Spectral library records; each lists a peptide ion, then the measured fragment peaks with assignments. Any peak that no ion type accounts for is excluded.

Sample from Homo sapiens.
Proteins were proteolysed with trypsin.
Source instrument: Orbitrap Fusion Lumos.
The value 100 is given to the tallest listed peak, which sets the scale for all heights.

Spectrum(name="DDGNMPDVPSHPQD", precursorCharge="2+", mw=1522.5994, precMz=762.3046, mz=[231.060,288.084,359.155,402.124,533.164,680.298,779.362,991.447], rel_int=[28,18,40,43,20,78,32,100], annotation=["b2","b3","y3","b4","b5","y6","y7","y9"])
P(correct): 99%

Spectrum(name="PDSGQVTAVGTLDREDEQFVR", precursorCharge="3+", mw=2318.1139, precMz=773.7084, mz=[175.118,185.091,213.086,300.118,467.185,485.199,539.768,549.315,678.354,732.859,767.704,782.393,817.908,868.431,917.968,918.464,973.476,981.988,1010.501,1045.516,1054.021,1103.018,1111.534], rel_int=[24,40,51,19,10,22,24,11,41,13,13,12,23,100,35,52,10,27,24,14,86,15,45], annotation=["y1","a2","b2","b3","b5-H2O","b5","y8^2","y4","y5","y12^2","parent-H2O^3","y13^2","y14^2","y15^2","y16^2","y16^2+i","y17-NH3^2","y17^2","y18^2","y19-NH3^2","y19^2","y20-NH3^2","y20^2"])
P(correct): 99%